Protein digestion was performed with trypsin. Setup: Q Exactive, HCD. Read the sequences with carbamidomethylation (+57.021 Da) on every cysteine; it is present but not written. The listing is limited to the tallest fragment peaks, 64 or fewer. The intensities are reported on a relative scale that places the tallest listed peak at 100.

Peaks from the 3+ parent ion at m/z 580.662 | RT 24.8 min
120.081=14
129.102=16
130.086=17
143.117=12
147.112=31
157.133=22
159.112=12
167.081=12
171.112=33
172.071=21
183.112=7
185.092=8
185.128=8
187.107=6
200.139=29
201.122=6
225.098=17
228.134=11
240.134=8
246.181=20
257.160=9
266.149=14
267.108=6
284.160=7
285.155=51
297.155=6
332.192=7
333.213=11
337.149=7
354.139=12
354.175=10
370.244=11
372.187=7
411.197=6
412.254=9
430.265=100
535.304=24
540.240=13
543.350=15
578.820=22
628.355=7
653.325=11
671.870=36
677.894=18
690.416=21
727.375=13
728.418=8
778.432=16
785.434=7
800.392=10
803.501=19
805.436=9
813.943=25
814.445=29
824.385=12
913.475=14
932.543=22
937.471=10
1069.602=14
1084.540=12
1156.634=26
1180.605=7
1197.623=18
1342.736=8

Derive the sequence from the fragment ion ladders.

In neutral form, the 3+ precursor at m/z 580.662 has a mass of 1738.964 Da.

y series (read from the C-terminus; start 19.018, water plus a proton):
y1 147.112: +128.094 = K
y2 246.181: +99.069 = V
y3 333.213: +87.032 = S
y4 430.265: +97.052 = P
y5 543.350: +113.085 = L/I
y6 690.416: +147.066 = F
y7 803.501: +113.085 = L/I
y8 932.543: +129.042 = E
y9 1069.602: +137.059 = H
y10 1156.634: +87.032 = S
y12 1342.736: +186.102 = a gap that may be S + V (this step gives no order)
Step from the final y ion to the whole peptide (MH+): 397.24 = a gap (residues unknown)

The b-ion series, read from the N-terminus, with a start of 1.007 (one proton):
b2 171.112: +170.105 = a gap that may be A + V, or G + L/I (this step gives no order)
b3 285.155: +114.043 = N
b? 937.471: +652.316 = a gap (residues unknown)
b? 1197.623: +260.152 = a gap that may be F + L/I (this step gives no order)

The complement of y 1342.736 lies 113.09 from b 285.155: L/I

So far the sequence reads (170.105 Da)NL(186.102 Da)SHELFLPSVK, with masses in place of the unread parts. Leu and Ile weigh the same, so both are written L.

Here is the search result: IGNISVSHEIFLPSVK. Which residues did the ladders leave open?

IG accounts for the 170.105 gap (calc. 170.106).
SV accounts for the 186.102 gap (calc. 186.100).
The whole peptide comes to 1738.962 Da, against 1738.964 measured.

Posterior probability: 99%
Fragment matches:
| m/z | ion |
|---|---|
| 147.112 | y1 |
| 246.181 | y2 |
| 333.213 | y3 |
| 430.265 | y4 |
| 543.350 | y5 |
| 690.416 | y6 |
| 803.501 | y7 |
| 932.543 | y8 |
| 1069.602 | y9 |
| 535.304 | y9++ |
| 1156.634 | y10 |
| 578.820 | y10++ |
| 628.355 | y11++ |
| 1342.736 | y12 |
| 671.870 | y12++ |
| 728.418 | y13++ |
| 785.434 | y14++ |
| 813.943 | y15++ |
| 171.112 | b2 |
| 285.155 | b3 |
| 937.471 | b9 |
| 1197.623 | b11 |
| 129.102 | y1-H2O |
| 130.086 | y1-NH3 |
| 412.254 | y4-H2O |
| 805.436 | y15-NH3++ |
| 1180.605 | b11-NH3 |
| 143.117 | a2 |
| 257.160 | a3 |
| 159.112 | int(SV-CO) |
| 167.081 | int(PS-H2O) |
| 172.071 | int(GN) |
| 183.112 | int(IS-H2O) |
| 185.092 | int(PS) |
| 187.107 | int(SV) |
| 200.139 | int(NI-CO) |
| 201.122 | int(IS) |
| 225.098 | int(SH) |
| 228.134 | int(NI) |
| 266.149 | int(PSV-H2O) |
| 267.108 | int(HE) |
| 284.160 | int(PSV) |
| 354.139 | int(SHE) |
| 372.187 | int(GNIS) |
| 411.197 | int(SVSH) |
| 120.081 | imm. F |
| 814.445 | y15++ isotope |